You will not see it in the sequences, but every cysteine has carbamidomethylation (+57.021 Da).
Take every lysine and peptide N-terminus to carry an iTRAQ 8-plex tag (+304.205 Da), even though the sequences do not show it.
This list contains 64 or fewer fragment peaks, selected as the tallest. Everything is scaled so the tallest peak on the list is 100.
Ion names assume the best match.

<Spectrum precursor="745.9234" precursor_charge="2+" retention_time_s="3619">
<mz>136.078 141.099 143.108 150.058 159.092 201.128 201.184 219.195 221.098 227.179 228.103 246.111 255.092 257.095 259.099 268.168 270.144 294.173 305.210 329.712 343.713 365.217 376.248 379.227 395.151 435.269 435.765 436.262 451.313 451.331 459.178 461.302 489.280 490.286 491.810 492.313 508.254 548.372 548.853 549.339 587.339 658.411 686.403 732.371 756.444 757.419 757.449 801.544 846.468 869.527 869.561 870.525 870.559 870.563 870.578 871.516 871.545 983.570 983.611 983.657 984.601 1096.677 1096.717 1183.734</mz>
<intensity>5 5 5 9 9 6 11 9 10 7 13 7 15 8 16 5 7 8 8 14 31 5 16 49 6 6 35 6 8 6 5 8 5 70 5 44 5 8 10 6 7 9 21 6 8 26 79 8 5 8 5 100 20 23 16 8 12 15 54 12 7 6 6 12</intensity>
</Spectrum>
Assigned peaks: y1 +M at 150.058; y2 +A at 221.098; b1 +A at 376.248; b2 +N at 490.286; b3 +P at 587.339; b4 +V at 686.403; b5 +A at 757.449; b6 +L at 870.525; b7 +L at 983.611; b8 +L at 1096.717; b9 +S at 1183.734; y10-H2O at 983.570; whole tag at 305.210
Best hit: ANPVALLLSSAM (99%)
Modifications: only the fixed ones
Share of listed intensity explained: 41%
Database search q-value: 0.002
Measured neutral mass: 1489.832 Da

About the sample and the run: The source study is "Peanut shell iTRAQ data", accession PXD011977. Organism(s): Arachis hypogaea. Protease: trypsin. MS instrument: TripleTOF 5600.